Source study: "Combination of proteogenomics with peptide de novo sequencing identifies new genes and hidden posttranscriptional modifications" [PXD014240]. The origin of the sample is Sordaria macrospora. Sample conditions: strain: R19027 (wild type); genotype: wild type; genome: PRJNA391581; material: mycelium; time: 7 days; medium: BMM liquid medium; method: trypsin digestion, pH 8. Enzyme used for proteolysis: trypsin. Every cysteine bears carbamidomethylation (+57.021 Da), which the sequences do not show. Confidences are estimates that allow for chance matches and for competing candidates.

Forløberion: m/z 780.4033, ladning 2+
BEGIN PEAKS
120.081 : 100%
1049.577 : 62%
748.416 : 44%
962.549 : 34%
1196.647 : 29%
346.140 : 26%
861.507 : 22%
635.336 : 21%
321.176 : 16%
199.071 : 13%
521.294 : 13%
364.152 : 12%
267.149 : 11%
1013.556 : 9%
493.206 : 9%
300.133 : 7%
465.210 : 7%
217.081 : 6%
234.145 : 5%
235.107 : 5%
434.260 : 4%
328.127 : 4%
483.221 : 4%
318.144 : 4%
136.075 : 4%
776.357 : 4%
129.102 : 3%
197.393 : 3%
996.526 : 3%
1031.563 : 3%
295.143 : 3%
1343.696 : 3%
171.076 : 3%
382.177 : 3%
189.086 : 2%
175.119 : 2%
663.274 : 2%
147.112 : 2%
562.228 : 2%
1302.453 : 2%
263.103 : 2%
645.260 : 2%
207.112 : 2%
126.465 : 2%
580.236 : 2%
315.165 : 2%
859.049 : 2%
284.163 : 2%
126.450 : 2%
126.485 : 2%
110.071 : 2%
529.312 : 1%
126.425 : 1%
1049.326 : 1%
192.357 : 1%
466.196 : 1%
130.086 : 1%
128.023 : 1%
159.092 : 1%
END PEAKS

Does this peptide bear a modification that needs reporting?
No, none to report.

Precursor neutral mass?
That works out to 1558.792 Da: (m/z − 1.00728) × 2.

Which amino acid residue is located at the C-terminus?
Lysine (K)

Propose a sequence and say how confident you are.
ESFFSTILNSLSSK
Certainty: confident, 99%

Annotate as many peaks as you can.
y1 = 147.112, y2 = 234.145, y3 = 321.176, y4 = 434.260, y5 = 521.294, y6 = 635.336, y7 = 748.416, y8 = 861.507, y9 = 962.549, y10 = 1049.577, y11 = 1196.647, b2 = 217.081, b3 = 364.152, y1-H2O = 129.102, y1-NH3 = 130.086, y10-H2O = 1031.563, b2-H2O = 199.071, b3-H2O = 346.140, b4-H2O = 493.206, b5-H2O = 580.236, a2 = 189.086, SF-CO internal = 207.112, SF internal = 235.107, FF-CO internal = 267.149, FF internal = 295.143, LNS internal = 315.165, SFF internal = 382.177, FFST internal = 483.221, imm F = 120.081

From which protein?
DUF7721 domain-containing protein (SMACR_00186, A0A8S9A4J2), residues 90 to 103.

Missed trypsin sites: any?
None present.

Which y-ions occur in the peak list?
y1, y2, y3, y4, y5, y6, y7, y8, y9, y10 and y11.

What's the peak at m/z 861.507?
m/z 861.507, ion y8, the last 8 residues (ILNSLSSK), charge 1+.